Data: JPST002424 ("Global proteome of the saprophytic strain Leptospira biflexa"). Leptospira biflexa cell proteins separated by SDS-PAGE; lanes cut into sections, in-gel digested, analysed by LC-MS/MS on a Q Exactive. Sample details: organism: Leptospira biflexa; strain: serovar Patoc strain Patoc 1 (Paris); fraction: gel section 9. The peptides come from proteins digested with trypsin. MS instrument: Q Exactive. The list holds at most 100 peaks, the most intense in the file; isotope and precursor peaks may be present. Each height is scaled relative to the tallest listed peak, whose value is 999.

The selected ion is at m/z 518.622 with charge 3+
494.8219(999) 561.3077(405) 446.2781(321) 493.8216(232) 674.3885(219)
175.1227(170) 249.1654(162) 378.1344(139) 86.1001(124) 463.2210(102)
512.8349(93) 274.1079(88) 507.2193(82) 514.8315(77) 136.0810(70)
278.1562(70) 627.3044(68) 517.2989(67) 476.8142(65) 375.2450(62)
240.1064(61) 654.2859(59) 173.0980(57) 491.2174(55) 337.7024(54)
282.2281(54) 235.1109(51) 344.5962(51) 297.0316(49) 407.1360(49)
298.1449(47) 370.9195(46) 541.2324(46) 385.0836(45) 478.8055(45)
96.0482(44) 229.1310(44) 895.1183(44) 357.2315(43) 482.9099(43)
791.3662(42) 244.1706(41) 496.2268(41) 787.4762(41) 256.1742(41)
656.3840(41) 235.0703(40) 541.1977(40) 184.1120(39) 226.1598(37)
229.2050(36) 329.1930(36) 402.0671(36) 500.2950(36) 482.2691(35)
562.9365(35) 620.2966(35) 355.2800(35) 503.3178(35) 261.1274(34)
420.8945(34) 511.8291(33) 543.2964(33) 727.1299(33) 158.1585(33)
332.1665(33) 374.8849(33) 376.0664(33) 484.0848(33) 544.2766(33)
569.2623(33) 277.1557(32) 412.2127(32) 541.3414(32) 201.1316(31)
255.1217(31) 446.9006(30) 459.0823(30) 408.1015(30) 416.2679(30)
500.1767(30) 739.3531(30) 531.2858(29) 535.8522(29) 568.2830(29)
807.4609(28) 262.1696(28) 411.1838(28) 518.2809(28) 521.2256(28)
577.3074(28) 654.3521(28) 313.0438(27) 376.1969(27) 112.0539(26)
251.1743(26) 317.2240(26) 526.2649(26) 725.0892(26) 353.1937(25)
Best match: IYIDDFLIDASIR
Probability: 0.99
Next best: none
Modified residues: none
Molecular formula: C72H112N16O22
Monoisotopic mass: 1552.8137 Da
Measured neutral mass: 1552.844 Da
Order taken from the database: I1-Y2, I3-D5, S11-I12
What each peak is: {"561.3077": "y5", "446.2781": "y4", "674.3885": "y6", "175.1227": "y1", "249.1654": "a2", "378.1344": "int. DDF", "86.1001": "Imm-L/I", "274.1079": "int. DAS", "507.2193": "int. YIDD", "375.2450": "y3", "491.2174": "int. IDDF", "337.7024": "y6++", "357.2315": "y3-H2O", "787.4762": "y7", "656.3840": "y6-H2O", "329.1930": "y6-NH3++", "620.2966": "b5", "543.2964": "y5-H2O", "544.2766": "y5-NH3", "277.1557": "b2", "376.1969": "int. DFL"}